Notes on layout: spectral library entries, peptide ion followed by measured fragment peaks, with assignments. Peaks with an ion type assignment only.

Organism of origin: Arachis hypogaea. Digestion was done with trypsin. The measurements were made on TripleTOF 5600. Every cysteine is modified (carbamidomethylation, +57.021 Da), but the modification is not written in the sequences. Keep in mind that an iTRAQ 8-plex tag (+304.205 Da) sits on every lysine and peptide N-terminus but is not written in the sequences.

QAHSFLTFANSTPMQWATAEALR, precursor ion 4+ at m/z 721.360
158.095 225 y1-NH3
159.094 274 imm W
175.118 500 y1
180.120 628 y3 2+
305.213 306 whole tag
433.265 629 b1
504.307 403 b2
559.323 308 y5
641.365 224 b3
660.370 507 y6
710.397 257 b4-H2O
728.403 337 b4
731.392 411 y7
788.397 401 y14 2+
917.466 434 y8
1071.570 999 b7-H2O
1218.680 223 b8-H2O
1273.628 296 y11
1307.705 465 b9
How sure: confident

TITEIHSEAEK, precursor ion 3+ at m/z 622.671
110.071 800 imm H
305.213 97 whole tag
406.254 152 b1
451.314 347 y1
491.350 90 a2
519.343 140 b2
602.380 190 b3-H2O
620.389 155 b3
651.396 212 y3
731.430 116 b4-H2O
749.430 999 b4
780.435 254 y4
862.529 238 b5
867.474 693 y5
986.540 83 y6-H2O
999.576 147 b6
1004.533 180 y6
1117.614 130 y7
1197.620 109 b8-H2O
1215.658 137 b8
1286.672 163 b9
How sure: confident

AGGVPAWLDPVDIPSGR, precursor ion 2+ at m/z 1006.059
175.118 234 y1
305.213 179 whole tag
416.223 379 y4
433.273 123 b2
490.293 311 b3
529.309 671 y5
589.369 501 b4
627.315 112 y6-NH3
757.461 132 b6
840.457 999 y8
1068.569 112 y10
1171.638 370 b9
1422.720 468 y13
1482.803 218 b12
How sure: confident

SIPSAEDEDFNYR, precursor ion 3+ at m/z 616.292
175.116 206 y1
321.157 152 y2-NH3
338.187 134 y2
392.245 720 b1
435.196 134 y3-NH3
477.325 174 a2
487.317 252 b2-H2O
505.330 999 b2
671.395 172 b4-H2O
714.330 324 y5
760.444 139 b5
825.350 225 y6-H2O
843.361 192 y6
958.387 332 y7
1087.441 333 y8
1158.465 119 y9
How sure: confident

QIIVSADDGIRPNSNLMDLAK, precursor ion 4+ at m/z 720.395
305.213 232 whole tag
433.264 796 b1
451.312 999 y1
518.363 130 a2
522.345 580 y2
546.347 666 b2
635.439 220 y3
659.444 450 b3
750.468 206 y4
842.472 137 b13 2+
881.506 216 y5
943.002 478 b15 2+
999.536 274 b16 2+
1031.610 152 b7
How sure: confident